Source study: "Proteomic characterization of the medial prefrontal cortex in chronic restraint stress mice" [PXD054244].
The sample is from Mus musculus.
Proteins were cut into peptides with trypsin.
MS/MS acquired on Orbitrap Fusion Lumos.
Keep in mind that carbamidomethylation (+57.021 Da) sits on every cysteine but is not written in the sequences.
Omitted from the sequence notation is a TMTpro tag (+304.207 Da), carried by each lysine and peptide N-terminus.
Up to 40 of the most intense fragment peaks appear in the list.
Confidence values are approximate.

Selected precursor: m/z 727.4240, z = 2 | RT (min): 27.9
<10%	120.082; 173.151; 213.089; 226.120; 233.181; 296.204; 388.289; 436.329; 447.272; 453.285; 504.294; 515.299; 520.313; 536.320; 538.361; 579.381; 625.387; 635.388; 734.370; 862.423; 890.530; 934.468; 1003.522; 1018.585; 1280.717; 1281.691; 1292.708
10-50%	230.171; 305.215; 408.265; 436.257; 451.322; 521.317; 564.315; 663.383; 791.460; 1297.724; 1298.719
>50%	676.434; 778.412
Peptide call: MQVDPQK
Estimated confidence: 99%
Formula: C51[13C]14H110N12[15N]4O18S
Monoisotopic mass: 1452.8256 Da
From protein: Solute carrier family 25 member 3 (Slc25a3, Q8VEM8)
Species: Mus musculus
Neutral mass: 1452.833 Da
Order not fixed by the main ion series: none
Fragment annotation: 213.089 = DP internal | 226.120 = PQ internal | 305.215 = cleaved tag | 408.265 = a1 | 436.257 = b1 | 451.322 = y1 | 536.320 = a2 | 564.315 = b2 | 579.381 = y2 | 635.388 = a3 | 663.383 = b3 | 676.434 = y3 | 778.412 = b4 | 791.460 = y4 | 890.530 = y5 | 1003.522 = b6 | 1018.585 = y6